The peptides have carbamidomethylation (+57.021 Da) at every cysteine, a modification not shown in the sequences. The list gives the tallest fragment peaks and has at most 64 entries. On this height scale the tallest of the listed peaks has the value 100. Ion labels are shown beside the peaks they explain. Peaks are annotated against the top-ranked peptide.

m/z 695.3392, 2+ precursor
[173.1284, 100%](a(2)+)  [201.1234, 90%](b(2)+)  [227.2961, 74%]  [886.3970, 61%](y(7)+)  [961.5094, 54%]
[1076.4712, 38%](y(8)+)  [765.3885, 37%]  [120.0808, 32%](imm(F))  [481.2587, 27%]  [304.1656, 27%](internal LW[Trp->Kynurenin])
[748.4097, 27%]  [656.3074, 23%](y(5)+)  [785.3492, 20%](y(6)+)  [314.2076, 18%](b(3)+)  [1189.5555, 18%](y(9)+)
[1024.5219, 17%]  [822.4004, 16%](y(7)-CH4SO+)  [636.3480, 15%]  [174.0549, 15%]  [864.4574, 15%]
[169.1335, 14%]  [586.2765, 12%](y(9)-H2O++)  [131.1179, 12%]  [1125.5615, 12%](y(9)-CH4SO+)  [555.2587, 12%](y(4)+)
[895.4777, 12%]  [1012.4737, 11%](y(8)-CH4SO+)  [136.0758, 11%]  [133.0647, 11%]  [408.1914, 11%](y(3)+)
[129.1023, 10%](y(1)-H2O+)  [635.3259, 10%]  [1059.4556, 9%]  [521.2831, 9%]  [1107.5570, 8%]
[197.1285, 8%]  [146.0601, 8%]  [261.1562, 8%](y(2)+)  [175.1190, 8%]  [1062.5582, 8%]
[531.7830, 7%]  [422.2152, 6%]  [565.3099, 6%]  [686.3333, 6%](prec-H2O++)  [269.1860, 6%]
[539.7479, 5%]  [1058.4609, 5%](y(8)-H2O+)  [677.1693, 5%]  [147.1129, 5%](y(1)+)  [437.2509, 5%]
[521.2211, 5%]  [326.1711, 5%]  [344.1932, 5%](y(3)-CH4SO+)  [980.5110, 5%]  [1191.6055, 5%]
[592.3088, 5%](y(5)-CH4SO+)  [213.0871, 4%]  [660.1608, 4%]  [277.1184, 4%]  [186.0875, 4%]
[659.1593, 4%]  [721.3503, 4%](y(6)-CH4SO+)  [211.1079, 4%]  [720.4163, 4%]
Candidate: SLLW[Trp->Kynurenin]TETFM[Oxidation]NK
Certainty: strong, 90%
Chemical formula: C62H96N14O20S | Monoisotopic mass: 1388.6646 Da | Error: -0.5 ppm | Bond coverage: 9 of 10 | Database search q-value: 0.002 | Neutral mass: 1388.664 Da | Order not fixed by the main ion series: S1-L2

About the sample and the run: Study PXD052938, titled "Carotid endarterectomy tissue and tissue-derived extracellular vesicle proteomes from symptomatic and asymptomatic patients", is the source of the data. Sampled organism(s): Homo sapiens. Peptides were generated by digestion with trypsin. Acquisition: HCD on Orbitrap Exploris 480.